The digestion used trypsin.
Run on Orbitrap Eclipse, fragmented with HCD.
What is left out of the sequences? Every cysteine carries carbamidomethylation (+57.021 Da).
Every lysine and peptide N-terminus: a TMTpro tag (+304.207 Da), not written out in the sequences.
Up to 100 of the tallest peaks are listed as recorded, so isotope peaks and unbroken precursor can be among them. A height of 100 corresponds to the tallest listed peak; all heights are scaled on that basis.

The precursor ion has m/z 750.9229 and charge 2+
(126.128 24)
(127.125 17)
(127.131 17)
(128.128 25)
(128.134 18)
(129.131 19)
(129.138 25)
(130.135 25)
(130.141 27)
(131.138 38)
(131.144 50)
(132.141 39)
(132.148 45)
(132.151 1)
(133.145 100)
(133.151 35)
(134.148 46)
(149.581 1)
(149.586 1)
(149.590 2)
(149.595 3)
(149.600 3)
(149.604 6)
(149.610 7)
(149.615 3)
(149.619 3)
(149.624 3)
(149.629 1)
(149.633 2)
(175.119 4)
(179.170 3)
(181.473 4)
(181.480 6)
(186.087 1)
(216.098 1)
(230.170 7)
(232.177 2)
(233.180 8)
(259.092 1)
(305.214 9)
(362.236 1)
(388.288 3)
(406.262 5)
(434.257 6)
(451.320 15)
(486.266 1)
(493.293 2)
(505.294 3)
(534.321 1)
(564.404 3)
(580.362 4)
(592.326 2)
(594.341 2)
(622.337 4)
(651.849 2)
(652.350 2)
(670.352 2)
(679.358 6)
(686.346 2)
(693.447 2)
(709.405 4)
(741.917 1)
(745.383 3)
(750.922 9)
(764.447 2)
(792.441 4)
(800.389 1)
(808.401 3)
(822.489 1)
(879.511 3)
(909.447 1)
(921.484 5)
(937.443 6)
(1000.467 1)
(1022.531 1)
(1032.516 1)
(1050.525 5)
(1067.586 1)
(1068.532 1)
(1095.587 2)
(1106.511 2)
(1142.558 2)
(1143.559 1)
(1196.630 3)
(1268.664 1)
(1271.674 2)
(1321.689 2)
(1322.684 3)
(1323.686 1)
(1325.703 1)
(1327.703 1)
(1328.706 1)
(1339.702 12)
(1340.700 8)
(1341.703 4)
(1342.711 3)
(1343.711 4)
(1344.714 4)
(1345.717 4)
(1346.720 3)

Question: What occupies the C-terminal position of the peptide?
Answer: Lysine, symbol K.

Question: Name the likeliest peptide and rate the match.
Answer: TSEGLEQ[+0.9840]K
Certainty: very strong

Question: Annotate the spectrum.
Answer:
451.320	y1
580.362	y2
709.405	y3
822.489	y4
879.511	y5
1095.587	y7
406.262	b1
493.293	b2
622.337	b3
679.358	b4
792.441	b5
921.484	b6
1050.525	b7
1032.516	b7-H2O
594.341	a3
764.447	a5
1022.531	a7
741.917	parent-H2O 2+
750.922	parent 2+
305.214	whole tag
126.128	reporter ion
127.125	reporter ion
127.131	reporter ion
128.128	reporter ion
128.134	reporter ion
129.131	reporter ion
129.138	reporter ion
130.135	reporter ion
130.141	reporter ion
131.138	reporter ion
131.144	reporter ion
132.141	reporter ion
132.148	reporter ion
132.151	reporter ion
133.145	reporter ion
133.151	reporter ion
134.148	reporter ion